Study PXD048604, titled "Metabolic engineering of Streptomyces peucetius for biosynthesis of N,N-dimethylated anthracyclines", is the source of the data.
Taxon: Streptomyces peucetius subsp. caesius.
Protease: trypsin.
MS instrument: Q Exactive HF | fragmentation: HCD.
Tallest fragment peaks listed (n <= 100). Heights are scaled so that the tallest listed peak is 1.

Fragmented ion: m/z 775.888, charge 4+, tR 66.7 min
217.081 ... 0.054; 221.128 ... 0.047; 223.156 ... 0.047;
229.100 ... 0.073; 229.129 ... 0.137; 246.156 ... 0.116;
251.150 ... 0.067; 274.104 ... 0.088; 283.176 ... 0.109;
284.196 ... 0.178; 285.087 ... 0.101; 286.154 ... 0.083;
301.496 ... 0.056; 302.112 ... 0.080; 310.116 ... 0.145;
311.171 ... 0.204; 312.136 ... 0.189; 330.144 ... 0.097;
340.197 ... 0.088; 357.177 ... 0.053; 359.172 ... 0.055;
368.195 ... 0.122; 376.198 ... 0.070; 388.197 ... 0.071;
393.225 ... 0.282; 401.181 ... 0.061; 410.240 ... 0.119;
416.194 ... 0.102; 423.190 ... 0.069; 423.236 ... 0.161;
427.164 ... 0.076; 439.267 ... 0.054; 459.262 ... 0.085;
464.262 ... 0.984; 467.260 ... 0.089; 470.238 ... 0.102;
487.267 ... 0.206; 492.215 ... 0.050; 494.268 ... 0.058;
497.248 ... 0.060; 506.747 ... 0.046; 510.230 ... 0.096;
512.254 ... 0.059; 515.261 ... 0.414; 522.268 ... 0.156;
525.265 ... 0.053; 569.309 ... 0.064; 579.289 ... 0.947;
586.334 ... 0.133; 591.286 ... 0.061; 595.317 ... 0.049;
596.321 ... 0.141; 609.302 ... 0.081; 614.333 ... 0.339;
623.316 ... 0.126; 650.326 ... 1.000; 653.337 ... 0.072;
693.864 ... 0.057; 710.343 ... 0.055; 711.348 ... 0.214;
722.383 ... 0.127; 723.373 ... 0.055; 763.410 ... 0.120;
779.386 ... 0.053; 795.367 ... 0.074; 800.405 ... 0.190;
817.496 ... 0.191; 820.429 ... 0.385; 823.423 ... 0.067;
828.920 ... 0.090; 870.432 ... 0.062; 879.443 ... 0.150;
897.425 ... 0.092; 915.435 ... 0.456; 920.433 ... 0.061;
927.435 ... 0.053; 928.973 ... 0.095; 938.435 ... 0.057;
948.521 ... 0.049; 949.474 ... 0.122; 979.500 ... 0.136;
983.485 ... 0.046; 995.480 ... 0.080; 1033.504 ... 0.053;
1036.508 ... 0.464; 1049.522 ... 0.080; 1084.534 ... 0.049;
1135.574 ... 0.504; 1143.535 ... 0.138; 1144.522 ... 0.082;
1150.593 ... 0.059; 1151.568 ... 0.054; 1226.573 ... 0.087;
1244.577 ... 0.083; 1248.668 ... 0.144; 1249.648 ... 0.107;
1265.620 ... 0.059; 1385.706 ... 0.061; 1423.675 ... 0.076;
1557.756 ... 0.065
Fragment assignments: y2 +AR (246.156); y3 +F (393.225); y4 +A (464.262); y5 +D (579.289); y6 +A (650.326); y7 +L (763.410); y8 +G (820.429); y9 +E (949.474); y10 +S (1036.508); y11 +V (1135.574); y12 +I (1248.668); y13 +H (1385.706); y15 +GD (1557.756); y15++ (779.386); y16++ +V (828.920); y17++ +T (879.443); y18++ +V (928.973); y19++ +T (979.500); y19+++ (653.337); b4 (359.172); b5 +G (416.194); b6 +V (515.261); b7 +V (614.333); b8 +W (800.405); b9 +D (915.435); b11 +PM (1143.535); b12 +T (1244.577); b19++ (983.485); y2-NH3 (229.129); y3-NH3 (376.198); y17-H2O++ (870.432); y21-H2O++ (1084.534); b6-H2O (497.248); b7-H2O (596.321); b9-H2O (897.425); b12-H2O (1226.573); a5 (388.197); a6 (487.267); a7 (586.334); int SE (217.081); int HI-CO (223.156); int PM (229.100); int HI (251.150); int SEG (274.104); int VW (286.154); int WD (302.112); int GDH (310.116); int PGGV (311.171); int GLAD (357.177); int VWD (401.181); int PGGVV (410.240)
Rank 1: FGPGGVVWDPMTVTVGDHIVSEGLADAFAR
Assignment confidence: 0.99
Matched intensity: 70%
Bonds covered: 23 of 29
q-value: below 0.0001
Measured neutral mass: 3099.523 Da
Order not shown by the fragments: F1-G4, P10-M11, G16-D17, A29-R30